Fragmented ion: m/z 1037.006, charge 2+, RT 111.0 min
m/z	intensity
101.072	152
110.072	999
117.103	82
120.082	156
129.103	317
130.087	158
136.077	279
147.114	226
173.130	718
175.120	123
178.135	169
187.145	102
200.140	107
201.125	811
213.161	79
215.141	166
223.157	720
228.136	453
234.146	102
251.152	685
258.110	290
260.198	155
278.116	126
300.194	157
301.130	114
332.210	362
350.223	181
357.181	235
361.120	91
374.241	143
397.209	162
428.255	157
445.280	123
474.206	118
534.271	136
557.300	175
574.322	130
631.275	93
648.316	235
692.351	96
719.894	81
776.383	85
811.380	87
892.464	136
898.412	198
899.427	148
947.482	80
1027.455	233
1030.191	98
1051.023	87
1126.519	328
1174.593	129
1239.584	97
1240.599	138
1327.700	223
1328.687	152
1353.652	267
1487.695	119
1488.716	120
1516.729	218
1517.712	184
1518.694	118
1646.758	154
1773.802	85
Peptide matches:
1) SIVQEYNIVESYNHYSK (high, 99%)
Mods: none
Elemental formula: C93H137N23O31
Matched intensity: 56%
Backbone bonds with an ion: 14 of 16
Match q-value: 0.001
Protein match: Cytochrome b-c1 complex reductase subunit, mitochondrial (COR1, A0A1D8PP59)
Position in protein: 288-304
Species: Candida albicans
Neutral mass: 2071.997 Da
Peptide ends: one end was not made by the enzyme
Order not shown by the fragments: S1-I2, N7-I8
Assigned peaks: 101.072 -> imm(Q), 110.072 -> imm(H), 129.103 -> y1-H2O, 130.087 -> y1-NH3, 136.077 -> imm(Y), 147.114 -> y1, 173.130 -> a2, 200.140 -> int. VQ-CO, 201.125 -> b2, 213.161 -> int. IV, 228.136 -> int. VQ, 234.146 -> y2, 258.110 -> int. QE, 278.116 -> int. YN, 300.194 -> b3, 301.130 -> int. HY, 357.181 -> int. VQE, 397.209 -> y3, 428.255 -> b4, 534.271 -> y4, 557.300 -> b5, 648.316 -> y5, 811.380 -> y6, 898.412 -> y7, 947.482 -> b8, 1027.455 -> y8, 1126.519 -> y9, 1353.652 -> y11, 1516.729 -> y12

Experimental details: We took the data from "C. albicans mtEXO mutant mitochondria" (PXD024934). Derived from Candida albicans. Sample details: material: isolated mitochondria; extract: FASP trypsin digest. Proteins were cut into peptides with trypsin. Instrument: LTQ Orbitrap Elite, HCD.